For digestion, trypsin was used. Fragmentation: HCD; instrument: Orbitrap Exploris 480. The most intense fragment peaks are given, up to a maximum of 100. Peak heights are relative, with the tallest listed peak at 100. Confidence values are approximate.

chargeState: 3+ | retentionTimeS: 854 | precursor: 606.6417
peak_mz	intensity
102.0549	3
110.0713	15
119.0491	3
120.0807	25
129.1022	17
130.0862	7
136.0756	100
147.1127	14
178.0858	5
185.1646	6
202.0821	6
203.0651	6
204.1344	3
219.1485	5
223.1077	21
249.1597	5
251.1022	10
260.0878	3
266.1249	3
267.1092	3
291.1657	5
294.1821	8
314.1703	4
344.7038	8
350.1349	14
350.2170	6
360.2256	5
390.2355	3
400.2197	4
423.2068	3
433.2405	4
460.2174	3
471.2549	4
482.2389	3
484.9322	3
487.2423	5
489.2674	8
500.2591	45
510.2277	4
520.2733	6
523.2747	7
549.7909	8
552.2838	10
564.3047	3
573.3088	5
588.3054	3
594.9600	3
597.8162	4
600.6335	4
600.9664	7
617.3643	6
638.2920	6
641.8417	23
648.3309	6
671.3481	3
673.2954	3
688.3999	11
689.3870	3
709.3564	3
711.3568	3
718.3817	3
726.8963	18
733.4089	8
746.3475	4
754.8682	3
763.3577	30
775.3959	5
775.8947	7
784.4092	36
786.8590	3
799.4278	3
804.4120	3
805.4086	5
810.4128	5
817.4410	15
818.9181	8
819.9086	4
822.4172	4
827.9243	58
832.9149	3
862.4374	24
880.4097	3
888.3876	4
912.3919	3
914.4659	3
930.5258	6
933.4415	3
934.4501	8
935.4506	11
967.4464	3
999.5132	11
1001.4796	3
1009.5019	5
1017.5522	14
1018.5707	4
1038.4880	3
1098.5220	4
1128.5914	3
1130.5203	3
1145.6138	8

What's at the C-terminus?
Residue: lysine (K).

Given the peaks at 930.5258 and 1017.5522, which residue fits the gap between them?
A residue mass of 87.0320, that of serine (S), matches the observed gap of 87.0264.

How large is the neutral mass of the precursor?
By the relation M = (m/z − 1.00728) × 3, M is 1816.903 Da.

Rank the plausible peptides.
1) YSDGLHQSIEAKENVK (prob. 0.99)

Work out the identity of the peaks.
147.1127 is y(1) | 360.2256 is y(3) | 489.2674 is y(4) | 617.3643 is y(5) | 688.3999 is y(6) | 344.7038 is y(6) 2+ | 817.4410 is y(7) | 930.5258 is y(8) | 1017.5522 is y(9) | 1145.6138 is y(10) | 573.3088 is y(10) 2+ | 641.8417 is y(11) 2+ | 726.8963 is y(13) 2+ | 484.9322 is y(13) 3+ | 784.4092 is y(14) 2+ | 523.2747 is y(14) 3+ | 827.9243 is y(15) 2+ | 552.2838 is y(15) 3+ | 251.1022 is b(2) | 673.2954 is b(6) | 888.3876 is b(8) | 1001.4796 is b(9) | 1130.5203 is b(10) | 786.8590 is b(14) 2+ | 129.1022 is y(1)-H2O | 130.0862 is y(1)-NH3 | 471.2549 is y(4)-H2O | 799.4278 is y(7)-H2O | 400.2197 is y(7)-H2O 2+ | 1128.5914 is y(10)-NH3 | 564.3047 is y(10)-H2O 2+ | 689.3870 is y(12)-H2O 2+ | 718.3817 is y(13)-NH3 2+ | 775.3959 is y(14)-H2O 2+ | 775.8947 is y(14)-NH3 2+ | 818.9181 is y(15)-H2O 2+ | 223.1077 is a(2) | 600.6335 is prec-H2O 3+ | 600.9664 is prec-NH3 3+ | 203.0651 is int. SD | 260.0878 is int. SDG | 266.1249 is int. HQ | 314.1703 is int. IEA | 102.0549 is immonium E | 110.0713 is immonium H | 136.0756 is immonium Y
Likely interfering peptide: IVHETLEVSGK, 2+, precursor 606.34. Ions: 204.1344 is y(2) | 291.1657 is y(3) | 350.2170 is b(3) | 390.2355 is y(4) | 733.4089 is y(7) | 999.5132 is y(9)